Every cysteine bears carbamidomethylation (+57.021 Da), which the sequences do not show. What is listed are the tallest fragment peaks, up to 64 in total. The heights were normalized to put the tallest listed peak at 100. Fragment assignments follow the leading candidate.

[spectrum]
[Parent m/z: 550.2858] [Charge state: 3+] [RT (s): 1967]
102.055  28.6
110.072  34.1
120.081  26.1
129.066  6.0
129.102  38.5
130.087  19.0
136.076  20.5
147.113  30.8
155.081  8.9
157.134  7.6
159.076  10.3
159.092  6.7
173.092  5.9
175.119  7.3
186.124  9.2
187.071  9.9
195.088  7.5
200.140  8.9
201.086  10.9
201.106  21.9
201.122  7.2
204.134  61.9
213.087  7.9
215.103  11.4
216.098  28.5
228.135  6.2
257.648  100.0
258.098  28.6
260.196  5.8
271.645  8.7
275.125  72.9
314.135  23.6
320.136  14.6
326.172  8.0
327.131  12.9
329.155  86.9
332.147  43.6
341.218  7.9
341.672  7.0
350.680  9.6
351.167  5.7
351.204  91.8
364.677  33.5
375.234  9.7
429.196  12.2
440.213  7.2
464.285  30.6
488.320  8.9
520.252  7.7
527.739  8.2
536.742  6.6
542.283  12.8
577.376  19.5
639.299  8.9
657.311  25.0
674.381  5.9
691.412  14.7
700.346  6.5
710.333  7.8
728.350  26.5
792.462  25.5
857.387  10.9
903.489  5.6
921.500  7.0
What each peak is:
351.204 y3
329.155 b6(2+)
275.125 b2
204.134 y2
332.147 b3
129.102 y1-H2O
110.072 immonium H
364.677 b7(2+)
147.113 y1
464.285 y4
102.055 immonium E
216.098 internal TN
728.350 b7
120.081 immonium F
792.462 y7
657.311 b6
314.135 b3-H2O
577.376 y5
130.087 y1-NH3
691.412 y6
542.283 b5
429.196 b4
215.103 b4(2+)
857.387 b8
201.086 internal AE
159.076 internal DA-CO
187.071 internal DA
186.124 y2-H2O
155.081 internal GP
639.299 b6-H2O
200.140 internal NL-CO
271.645 b5(2+)
527.739 b10-H2O(2+)
326.172 internal PID
341.218 internal NLI
710.333 b7-H2O
195.088 internal HG
921.500 y8
536.742 b10(2+)
228.135 internal NL
674.381 y6-NH3
173.092 internal AE-CO
903.489 y8-H2O
Rank 1: HHGPIDAETNLIFGK [99%]
Theoretical neutral mass: 1647.8369 Da
Bonds covered: 13 of 14
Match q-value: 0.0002
Species: Salmo salar
Observed mass: 1647.836 Da
Residues whose order the peaks leave open: none

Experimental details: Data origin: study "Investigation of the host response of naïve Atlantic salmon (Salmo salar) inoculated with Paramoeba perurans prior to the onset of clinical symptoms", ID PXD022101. Derived from Salmo salar. Experimental condition: material: blood serum. Proteolytic enzyme: trypsin. The spectra come from Q Exactive, and fragmentation was by HCD.